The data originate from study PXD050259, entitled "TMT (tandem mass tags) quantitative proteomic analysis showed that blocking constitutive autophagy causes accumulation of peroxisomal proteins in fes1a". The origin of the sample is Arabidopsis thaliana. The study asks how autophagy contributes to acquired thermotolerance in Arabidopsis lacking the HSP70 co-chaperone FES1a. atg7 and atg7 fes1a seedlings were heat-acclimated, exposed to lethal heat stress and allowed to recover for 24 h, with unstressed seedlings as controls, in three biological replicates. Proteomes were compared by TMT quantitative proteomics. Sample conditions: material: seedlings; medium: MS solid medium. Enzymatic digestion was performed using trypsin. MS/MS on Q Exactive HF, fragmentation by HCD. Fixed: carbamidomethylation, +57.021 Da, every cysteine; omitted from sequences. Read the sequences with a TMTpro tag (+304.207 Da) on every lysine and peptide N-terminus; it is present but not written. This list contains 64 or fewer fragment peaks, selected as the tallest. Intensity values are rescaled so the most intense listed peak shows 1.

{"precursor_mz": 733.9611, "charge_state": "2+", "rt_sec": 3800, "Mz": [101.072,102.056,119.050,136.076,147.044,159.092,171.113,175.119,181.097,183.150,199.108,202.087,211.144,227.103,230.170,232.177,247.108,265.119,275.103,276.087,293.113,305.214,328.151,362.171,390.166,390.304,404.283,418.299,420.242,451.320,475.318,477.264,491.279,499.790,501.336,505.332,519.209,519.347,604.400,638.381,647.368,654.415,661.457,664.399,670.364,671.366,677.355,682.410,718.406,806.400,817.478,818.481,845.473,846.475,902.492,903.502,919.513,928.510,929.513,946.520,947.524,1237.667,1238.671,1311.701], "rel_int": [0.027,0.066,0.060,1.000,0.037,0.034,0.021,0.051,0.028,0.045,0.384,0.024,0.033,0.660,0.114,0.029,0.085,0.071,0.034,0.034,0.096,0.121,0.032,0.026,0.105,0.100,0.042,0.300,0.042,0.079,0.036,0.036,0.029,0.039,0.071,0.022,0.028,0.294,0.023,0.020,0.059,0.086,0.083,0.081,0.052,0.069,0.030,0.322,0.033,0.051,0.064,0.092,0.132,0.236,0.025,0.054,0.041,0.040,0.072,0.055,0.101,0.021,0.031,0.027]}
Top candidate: VLEEAGLK [0.60] or LTPTDALK [0.05]
More than one peptide fits the precursor and some of the fragments.
Annotated peaks, taking the likeliest candidate: immonium E at 102.056, whole tag at 305.214, b1 at 404.283, y1 at 451.320, y3-17 at 604.400, b5 at 846.475, b6 at 903.502